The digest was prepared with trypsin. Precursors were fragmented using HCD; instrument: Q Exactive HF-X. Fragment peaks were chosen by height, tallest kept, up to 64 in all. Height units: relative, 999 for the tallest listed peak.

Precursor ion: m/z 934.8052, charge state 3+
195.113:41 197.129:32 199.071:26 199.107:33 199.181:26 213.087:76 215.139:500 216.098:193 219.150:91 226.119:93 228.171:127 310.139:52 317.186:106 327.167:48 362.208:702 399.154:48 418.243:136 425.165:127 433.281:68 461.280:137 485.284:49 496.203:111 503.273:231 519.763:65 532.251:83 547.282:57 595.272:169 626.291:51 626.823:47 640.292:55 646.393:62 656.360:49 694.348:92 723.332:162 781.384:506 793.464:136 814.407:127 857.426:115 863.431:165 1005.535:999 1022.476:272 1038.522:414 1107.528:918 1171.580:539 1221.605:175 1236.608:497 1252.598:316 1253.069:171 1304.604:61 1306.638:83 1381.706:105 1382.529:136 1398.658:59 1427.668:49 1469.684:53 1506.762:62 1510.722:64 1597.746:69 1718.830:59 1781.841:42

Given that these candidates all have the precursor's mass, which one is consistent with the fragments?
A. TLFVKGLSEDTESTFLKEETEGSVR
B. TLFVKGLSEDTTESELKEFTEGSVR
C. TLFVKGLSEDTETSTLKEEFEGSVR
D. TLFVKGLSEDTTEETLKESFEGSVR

TLFVKGLSEDTTEETLKESFEGSVR, option D.

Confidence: confident
Explained peaks: {"1107.53": "y20++", "362.21": "b3", "1171.58": "y21++", "781.38": "y7", "215.14": "b2", "1038.52": "y9", "1022.48": "y18++", "1221.61": "b22++", "863.43": "y23+++", "461.28": "b4", "418.24": "y4", "814.41": "y22+++", "228.17": "internal VK", "1381.71": "y12", "694.35": "y6", "433.28": "a4", "519.76": "y9++", "1510.72": "y13", "646.39": "b6", "547.28": "y5", "626.82": "y11++", "197.13": "b2-H2O"}